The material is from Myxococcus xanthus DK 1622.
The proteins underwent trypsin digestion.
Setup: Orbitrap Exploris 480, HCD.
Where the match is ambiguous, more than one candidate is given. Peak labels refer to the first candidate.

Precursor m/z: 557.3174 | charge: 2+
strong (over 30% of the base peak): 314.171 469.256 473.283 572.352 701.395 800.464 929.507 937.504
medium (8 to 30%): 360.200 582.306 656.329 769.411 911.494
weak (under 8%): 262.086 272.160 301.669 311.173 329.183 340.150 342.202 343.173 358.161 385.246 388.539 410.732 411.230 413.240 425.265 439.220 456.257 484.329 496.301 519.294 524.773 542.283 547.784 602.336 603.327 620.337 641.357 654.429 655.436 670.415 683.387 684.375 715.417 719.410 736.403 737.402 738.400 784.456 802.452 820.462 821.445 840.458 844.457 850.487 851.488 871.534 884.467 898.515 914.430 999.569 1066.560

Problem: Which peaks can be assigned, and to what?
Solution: 701.395 y6 | 800.464 y7 | 929.507 y8 | 572.352 y5 | 473.283 y4 | 314.171 b3 | 360.200 y3 | 911.494 y8-18 | 413.240 b4 | 340.150 int. EVE-18 | 542.283 b5 | 683.387 y6-18 | 358.161 int. EVE | 343.173 y3-17 | 342.202 int. LEV | 385.246 a4 | 684.375 y6-17 | 456.257 y4-17 | 641.357 b6

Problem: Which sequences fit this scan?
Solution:
1. ALEVEVLNAR - 0.99
Apparently also in the isolation window: KYVQTVTLGAPEPAIC[Carbamidomethyl]ALHR, 4+, precursor 556.80. Ions: 425.265 y3 | 496.301 y4 | 519.294 b4 | 620.337 b5 | 656.329 y5 | 719.410 b6 | 769.411 y6 | 820.462 b7 | 840.458 y7 | 937.504 y8